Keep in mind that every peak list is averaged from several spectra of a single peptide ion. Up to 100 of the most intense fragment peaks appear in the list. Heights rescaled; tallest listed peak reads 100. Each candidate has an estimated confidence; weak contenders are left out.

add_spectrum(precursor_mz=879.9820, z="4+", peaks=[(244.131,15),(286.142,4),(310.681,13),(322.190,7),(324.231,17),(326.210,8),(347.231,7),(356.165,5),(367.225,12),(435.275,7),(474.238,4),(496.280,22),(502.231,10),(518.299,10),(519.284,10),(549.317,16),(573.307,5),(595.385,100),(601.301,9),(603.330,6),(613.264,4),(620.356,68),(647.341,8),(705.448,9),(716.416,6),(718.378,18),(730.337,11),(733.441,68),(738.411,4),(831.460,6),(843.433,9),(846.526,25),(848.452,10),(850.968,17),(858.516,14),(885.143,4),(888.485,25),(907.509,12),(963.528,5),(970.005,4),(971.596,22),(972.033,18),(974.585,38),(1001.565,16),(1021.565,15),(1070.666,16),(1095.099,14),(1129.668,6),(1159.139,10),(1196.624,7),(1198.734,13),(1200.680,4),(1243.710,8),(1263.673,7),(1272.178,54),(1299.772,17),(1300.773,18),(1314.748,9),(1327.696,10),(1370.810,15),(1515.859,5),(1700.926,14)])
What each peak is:
b_7 733.441
b_6 620.356
y_24^2+ 1272.178
b_9 974.585
b_8 846.526
y_9 888.485
y_19^2+ 972.033
y_7 718.378
y_17^2+ 850.968
b_5 549.317
y_10 1001.565
y_20^2+ 1021.565
y_21^2+ 1095.099
y_17 1700.926
b_6^2+ 310.681
b_7^2+ 367.225
y_18^2+ 907.509
internal-PEQFVE 730.337
y_24^3+ 848.452
internal-PEQF 502.231
y_22^2+ 1159.139
y_25-17^2+ 1327.696
y_5 519.284
y_13 1314.748
a_7 705.448
internal-PEQFV 601.301
y_6 647.341
y_12 1243.710
b_4 435.275
b_3 322.190
y_24-17^2+ 1263.673
y_3 347.231
y_11 1129.668
b_7-17 716.416
b_6-17 603.330
y_8 831.460
y_19-17^2+ 963.528
b_11 1200.680
b_13^2+ 738.411
Best hit: HALLNAILQPEQFVEIGESLANKLGIAQGDTVK - firm
Chemical formula: C157H258N42O49; Backbone bonds with an ion: 23 of 32; Source protein: Formate dehydrogenase-O major subunit (fdoG, P32176); Residues: 908-940; Organism: Escherichia coli

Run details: Organism of origin: Escherichia coli. MS2 fragmentation method: HCD.